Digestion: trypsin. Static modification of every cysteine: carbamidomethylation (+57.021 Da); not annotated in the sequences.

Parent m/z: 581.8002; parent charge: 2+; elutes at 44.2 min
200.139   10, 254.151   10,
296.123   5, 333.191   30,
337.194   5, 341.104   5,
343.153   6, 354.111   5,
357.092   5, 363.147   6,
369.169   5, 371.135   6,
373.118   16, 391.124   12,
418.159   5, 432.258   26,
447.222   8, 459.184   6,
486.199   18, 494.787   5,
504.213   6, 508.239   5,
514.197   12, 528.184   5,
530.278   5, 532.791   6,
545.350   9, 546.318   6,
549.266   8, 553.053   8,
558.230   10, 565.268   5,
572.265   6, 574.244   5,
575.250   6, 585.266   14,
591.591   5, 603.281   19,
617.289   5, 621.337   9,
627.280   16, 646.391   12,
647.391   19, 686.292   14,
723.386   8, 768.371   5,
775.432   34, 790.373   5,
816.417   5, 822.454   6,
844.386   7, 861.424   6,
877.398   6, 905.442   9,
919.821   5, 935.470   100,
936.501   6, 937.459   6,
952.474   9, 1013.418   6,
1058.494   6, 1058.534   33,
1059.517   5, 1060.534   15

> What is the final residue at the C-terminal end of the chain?
That is lysine (K).

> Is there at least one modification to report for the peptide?
No modifications to list.

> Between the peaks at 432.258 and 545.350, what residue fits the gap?
The spacing comes out at 113.092. That corresponds to leucine or isoleucine (L/I), residue mass 113.084.

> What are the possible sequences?
NICETIVWK (prob. 99%)

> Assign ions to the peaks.
200.139 a2 | 333.191 y2 | 371.135 b3-NH3 | 373.118 internal-CET-H2O | 391.124 internal-CET | 432.258 y3 | 504.213 internal-ICET | 545.350 y4 | 646.391 y5 | 775.432 y6 | 935.470 y7